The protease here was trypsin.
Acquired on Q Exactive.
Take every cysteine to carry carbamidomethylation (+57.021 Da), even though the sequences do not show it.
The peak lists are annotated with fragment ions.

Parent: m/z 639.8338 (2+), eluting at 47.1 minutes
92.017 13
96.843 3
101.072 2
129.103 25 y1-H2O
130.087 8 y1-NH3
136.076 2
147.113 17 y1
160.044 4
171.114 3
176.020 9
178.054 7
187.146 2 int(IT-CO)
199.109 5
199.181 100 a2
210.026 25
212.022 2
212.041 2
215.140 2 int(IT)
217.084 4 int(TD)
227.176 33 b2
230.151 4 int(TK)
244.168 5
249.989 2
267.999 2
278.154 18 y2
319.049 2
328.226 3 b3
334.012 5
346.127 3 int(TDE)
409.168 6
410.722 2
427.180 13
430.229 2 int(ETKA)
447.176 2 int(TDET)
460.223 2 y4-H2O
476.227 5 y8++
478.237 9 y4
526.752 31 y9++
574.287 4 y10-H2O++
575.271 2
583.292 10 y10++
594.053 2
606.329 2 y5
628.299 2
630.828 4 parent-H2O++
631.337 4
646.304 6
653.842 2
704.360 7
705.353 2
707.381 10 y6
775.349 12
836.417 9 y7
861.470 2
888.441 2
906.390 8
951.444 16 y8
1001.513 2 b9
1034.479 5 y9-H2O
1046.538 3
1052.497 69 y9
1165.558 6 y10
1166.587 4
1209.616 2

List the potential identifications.
IITDETKAEMK 98%

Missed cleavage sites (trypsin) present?
Count: 1. Location: after K7.

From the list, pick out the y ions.
y1, y2, y4, y5, y6, y7, y8, y9 and y10.